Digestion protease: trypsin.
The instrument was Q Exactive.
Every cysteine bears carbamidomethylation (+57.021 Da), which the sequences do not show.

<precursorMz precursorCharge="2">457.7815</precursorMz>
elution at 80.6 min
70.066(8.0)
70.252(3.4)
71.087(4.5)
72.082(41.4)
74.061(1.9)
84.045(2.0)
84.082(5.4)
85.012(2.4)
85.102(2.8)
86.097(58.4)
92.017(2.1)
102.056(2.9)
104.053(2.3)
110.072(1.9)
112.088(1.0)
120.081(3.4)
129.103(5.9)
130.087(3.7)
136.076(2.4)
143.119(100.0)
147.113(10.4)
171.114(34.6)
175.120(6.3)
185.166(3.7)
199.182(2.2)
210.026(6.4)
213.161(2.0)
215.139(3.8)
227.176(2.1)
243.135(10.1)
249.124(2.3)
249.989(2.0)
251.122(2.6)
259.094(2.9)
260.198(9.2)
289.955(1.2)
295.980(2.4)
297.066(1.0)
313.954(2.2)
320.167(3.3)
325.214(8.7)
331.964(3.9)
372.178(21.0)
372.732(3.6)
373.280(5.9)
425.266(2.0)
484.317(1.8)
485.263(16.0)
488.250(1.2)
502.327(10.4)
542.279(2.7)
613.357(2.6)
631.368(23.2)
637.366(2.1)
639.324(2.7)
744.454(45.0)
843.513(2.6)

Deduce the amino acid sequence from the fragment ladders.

The precursor at m/z 457.7815, charge 2+, has a neutral mass of 913.548 Da.

From a start of water plus a proton (19.018), the y ions read from the C-terminal end:
y1 147.113: +128.095 = K
y2 260.198: +113.085 = L/I
y3 373.280: +113.082 = L/I
y4 502.327: +129.047 = E
y5 631.368: +129.041 = E
y6 744.454: +113.086 = L/I
y7 843.513: +99.059 = V
End of the y ladder to MH+: 71.04 = A

The b ladder begins at 1.007 (a proton) and is read from the N-terminus:
b2 171.114: +170.107 = tentatively A + V, or G + L/I, order unknown
b(n) 542.279: +371.165 = an unread stretch
From the end of the b ladder to the whole peptide (MH+, less water): 354.27 = an unread stretch

The peptide matched here is AVIEELIK; its mass is calculated as 913.548 Da. Note that the steps do not separate L from I.

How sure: secure, 99%
Peak assignments: 72.082 -> imm(V), 84.045 -> imm(E-18), 84.082 -> imm(K-17), 86.097 -> imm(L/I), 102.056 -> imm(E), 129.103 -> y1-18, 130.087 -> y1-17, 143.119 -> a2, 147.113 -> y1, 171.114 -> b2, 185.166 -> int. VI-28, 199.182 -> int. LI-28, 213.161 -> int. VI, 215.139 -> int. IE-28, 227.176 -> int. LI, 243.135 -> int. IE, 259.094 -> int. EE, 260.198 -> y2, 372.178 -> int. IEE, 372.732 -> y6^2, 373.280 -> y3, 484.317 -> y4-18, 485.263 -> int. IEEL, 502.327 -> y4, 542.279 -> b5, 613.357 -> y5-18, 631.368 -> y5, 637.366 -> b6-18, 744.454 -> y6, 843.513 -> y7